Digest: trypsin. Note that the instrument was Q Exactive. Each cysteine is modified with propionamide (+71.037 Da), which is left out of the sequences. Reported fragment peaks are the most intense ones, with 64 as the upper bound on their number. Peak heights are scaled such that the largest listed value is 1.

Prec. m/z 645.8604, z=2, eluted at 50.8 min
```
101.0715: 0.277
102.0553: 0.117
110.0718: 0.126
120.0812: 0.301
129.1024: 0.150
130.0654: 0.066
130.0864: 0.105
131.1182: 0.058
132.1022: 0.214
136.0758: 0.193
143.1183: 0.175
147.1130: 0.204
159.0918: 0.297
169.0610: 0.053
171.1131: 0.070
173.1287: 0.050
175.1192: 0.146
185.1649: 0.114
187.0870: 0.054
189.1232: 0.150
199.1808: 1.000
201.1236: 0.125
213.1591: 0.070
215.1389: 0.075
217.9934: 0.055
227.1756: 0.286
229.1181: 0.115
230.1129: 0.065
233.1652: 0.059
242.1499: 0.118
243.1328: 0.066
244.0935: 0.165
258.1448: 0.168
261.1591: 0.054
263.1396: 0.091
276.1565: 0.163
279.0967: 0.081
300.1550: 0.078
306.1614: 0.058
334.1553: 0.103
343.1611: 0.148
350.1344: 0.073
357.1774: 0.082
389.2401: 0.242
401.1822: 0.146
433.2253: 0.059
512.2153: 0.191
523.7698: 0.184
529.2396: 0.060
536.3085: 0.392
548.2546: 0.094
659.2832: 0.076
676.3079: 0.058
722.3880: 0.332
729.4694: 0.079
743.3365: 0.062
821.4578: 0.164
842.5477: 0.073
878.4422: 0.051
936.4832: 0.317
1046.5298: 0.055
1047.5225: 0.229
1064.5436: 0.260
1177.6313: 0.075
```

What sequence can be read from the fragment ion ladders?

The precursor m/z of 645.8604 at charge 2+ translates to a neutral mass of 1289.706 Da.

y series | from C-terminus | start H2O + H+ (19.018):
y1 147.1130: +128.0952 = K
y2 276.1565: +129.0435 = E
y3 389.2401: +113.0836 = L/I
y4 536.3085: +147.0684 = F
y5 722.3880: +186.0795 = W
y6 821.4578: +99.0698 = V
y7 936.4832: +115.0254 = D
y8 1064.5436: +128.0604 = Q
y9 1177.6313: +113.0877 = L/I
Interval from the last y ion to the full peptide (MH+): 113.08 = L/I

Peptide match LLQDVWFLEK; calc. mass 1289.702 Da. The steps do not tell L from I, so the letters chosen there are not shown by the ladders.

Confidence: secure, 99%
Ion assignments: 101.0715 = Q immonium, 102.0553 = E immonium, 120.0812 = F immonium, 129.1024 = y1-H2O, 130.0864 = y1-NH3, 147.1130 = y1, 159.0918 = W immonium, 199.1808 = a2, 215.1389 = int(LE-CO), 227.1756 = b2, 233.1652 = int(FL-CO), 242.1499 = int(LQ), 243.1328 = int(LE), 244.0935 = int(QD), 258.1448 = y2-H2O, 261.1591 = int(FL), 276.1565 = y2, 306.1614 = int(WF-CO), 334.1553 = int(WF), 343.1611 = int(QDV), 357.1774 = int(LQD), 389.2401 = y3, 401.1822 = int(DVW), 433.2253 = int(VWF), 523.7698 = y8-H2O++, 529.2396 = int(QDVW), 536.3085 = y4, 548.2546 = int(DVWF), 722.3880 = y5, 821.4578 = y6, 936.4832 = y7, 1046.5298 = y8-H2O, 1047.5225 = y8-NH3, 1064.5436 = y8, 1177.6313 = y9